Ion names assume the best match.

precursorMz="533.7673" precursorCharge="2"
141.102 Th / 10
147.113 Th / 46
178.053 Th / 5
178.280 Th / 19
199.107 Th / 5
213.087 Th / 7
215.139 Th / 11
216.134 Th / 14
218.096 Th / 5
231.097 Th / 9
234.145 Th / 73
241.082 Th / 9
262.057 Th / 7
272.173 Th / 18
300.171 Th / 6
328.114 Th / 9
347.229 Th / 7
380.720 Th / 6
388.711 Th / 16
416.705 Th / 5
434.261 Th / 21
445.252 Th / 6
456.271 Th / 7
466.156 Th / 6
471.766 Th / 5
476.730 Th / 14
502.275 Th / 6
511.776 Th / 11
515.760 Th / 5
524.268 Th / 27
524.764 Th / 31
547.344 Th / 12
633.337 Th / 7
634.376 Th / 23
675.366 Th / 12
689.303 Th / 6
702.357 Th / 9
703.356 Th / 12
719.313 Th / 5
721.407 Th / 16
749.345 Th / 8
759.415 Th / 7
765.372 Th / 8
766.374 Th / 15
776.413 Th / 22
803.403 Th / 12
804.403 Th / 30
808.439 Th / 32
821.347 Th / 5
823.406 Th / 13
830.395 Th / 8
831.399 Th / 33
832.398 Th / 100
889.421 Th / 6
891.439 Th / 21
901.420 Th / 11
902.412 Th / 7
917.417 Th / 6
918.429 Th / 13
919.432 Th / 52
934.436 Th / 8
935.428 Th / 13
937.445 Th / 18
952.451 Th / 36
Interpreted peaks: 147.113 (y1), 808.439 (y8), 524.764 (p-H2O++), 634.376 (y6), 434.261 (y4), 721.407 (y7), 547.344 (y5), 328.114 (b3-H2O), 241.082 (b2-H2O), 231.097 (a2), 347.229 (y3), 902.412 (b9-H2O)
What it could be:
#1 EESSSISSLK - 98%
Mods: none
Calculated mass: 1065.5190 Da
Precursor error: +1.0 ppm
Intensity explained: 22%
Neutral mass: 1065.520 Da
Residues whose order the peaks leave open: S8-L9

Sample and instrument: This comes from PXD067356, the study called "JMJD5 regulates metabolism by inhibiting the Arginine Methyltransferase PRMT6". The study covers Homo sapiens and Mus musculus. Digested with trypsin. Tandem mass spectra were obtained on Orbitrap Fusion Lumos by means of HCD fragmentation.